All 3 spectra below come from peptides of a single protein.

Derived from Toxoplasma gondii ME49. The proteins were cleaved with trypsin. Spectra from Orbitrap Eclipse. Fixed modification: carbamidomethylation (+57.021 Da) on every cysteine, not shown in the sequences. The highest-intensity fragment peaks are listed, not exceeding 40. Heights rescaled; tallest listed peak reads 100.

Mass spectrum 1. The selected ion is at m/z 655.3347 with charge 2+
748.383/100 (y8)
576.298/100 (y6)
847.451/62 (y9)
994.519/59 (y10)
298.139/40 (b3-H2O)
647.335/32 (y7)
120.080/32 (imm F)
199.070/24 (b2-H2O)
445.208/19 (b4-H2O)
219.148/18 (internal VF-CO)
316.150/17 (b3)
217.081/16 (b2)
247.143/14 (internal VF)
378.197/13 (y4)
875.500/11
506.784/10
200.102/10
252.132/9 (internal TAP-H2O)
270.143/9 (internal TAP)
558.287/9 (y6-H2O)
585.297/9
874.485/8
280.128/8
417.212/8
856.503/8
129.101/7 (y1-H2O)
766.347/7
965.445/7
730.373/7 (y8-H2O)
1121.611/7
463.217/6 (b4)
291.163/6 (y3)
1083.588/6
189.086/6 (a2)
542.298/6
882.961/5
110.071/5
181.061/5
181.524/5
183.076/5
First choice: ESVFVTAPTSSGK
Confidence: 0.99
Close rivals: n/a

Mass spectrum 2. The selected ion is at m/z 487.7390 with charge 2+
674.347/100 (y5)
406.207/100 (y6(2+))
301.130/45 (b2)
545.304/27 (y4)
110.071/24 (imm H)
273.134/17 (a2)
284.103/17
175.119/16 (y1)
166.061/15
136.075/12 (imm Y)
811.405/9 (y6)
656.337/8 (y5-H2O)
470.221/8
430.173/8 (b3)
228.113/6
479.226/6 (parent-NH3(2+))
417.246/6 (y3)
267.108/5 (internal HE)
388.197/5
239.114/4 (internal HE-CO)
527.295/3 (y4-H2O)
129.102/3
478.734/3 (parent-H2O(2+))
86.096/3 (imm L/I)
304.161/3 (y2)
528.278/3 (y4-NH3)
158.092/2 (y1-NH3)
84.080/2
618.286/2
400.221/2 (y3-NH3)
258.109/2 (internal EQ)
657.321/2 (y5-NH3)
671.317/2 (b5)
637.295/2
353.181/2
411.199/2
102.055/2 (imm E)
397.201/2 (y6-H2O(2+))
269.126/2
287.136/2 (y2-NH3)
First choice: YHEQLER
Confidence: 0.99
Close rivals: n/a

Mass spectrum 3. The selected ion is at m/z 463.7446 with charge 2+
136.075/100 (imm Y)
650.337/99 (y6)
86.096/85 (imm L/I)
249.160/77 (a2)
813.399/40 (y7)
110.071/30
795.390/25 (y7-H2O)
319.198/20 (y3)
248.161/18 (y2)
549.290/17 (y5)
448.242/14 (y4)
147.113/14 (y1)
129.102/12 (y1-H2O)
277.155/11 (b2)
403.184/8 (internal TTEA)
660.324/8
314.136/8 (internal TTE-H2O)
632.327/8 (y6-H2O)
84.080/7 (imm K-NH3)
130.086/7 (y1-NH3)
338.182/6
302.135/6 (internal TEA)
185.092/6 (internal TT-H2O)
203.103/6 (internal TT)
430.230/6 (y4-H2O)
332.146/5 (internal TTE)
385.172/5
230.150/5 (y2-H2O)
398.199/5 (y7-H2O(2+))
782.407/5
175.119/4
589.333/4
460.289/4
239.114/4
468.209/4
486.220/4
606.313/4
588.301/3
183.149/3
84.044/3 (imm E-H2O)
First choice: LYTTEATK
Confidence: 0.99
Close rivals: n/a

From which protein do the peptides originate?
DEAD/DEAH box helicase domain-containing protein (TGME49_294350, A0A125YTI6).